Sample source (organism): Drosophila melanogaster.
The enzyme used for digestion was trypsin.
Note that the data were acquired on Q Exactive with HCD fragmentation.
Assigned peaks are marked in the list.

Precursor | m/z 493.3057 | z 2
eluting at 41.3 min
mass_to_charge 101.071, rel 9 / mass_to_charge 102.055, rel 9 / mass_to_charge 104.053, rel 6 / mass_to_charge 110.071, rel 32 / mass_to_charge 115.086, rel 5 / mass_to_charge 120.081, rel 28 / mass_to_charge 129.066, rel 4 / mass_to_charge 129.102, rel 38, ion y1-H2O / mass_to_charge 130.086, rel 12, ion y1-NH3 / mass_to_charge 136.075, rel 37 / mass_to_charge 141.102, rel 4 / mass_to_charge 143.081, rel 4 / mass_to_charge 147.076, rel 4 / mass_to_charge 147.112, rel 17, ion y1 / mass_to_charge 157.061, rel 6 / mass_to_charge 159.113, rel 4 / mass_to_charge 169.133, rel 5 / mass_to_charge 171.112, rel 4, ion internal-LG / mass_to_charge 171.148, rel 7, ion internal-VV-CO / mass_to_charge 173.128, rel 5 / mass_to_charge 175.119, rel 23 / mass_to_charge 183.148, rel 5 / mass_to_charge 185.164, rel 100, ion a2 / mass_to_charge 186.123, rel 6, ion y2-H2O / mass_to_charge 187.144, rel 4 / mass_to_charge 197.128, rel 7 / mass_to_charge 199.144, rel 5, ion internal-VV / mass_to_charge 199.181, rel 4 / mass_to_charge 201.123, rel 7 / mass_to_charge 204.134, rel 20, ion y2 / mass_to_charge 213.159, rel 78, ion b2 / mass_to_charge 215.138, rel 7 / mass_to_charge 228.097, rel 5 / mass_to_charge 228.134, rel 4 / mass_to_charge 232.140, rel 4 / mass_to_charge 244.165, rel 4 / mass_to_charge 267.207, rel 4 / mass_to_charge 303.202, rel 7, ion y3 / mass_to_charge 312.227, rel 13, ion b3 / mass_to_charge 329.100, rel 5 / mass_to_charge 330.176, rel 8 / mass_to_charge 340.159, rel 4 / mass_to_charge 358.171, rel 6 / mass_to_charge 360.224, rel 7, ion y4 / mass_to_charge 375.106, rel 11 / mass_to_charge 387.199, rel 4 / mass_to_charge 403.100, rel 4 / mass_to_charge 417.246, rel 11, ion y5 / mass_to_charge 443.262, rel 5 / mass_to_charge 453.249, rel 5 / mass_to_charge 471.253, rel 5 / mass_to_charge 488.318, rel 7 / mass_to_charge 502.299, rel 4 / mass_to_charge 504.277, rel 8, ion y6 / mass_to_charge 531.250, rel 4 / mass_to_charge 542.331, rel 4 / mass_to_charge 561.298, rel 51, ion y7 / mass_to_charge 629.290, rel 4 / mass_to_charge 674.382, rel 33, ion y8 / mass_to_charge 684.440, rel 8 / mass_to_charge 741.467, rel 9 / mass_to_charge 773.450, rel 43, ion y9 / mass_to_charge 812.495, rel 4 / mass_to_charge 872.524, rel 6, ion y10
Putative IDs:
1. IVVLGSGGVGK [almost certain]
Chemical formula: C44H80N12O13; Calculated monoisotopic mass: 984.5968 Da; Precursor mass error: +0.1 ppm; Share of listed intensity explained: 58%; From protein: Ras-related protein Rap1 (Rap1, P08645); Species: Drosophila melanogaster; Order taken from the database: none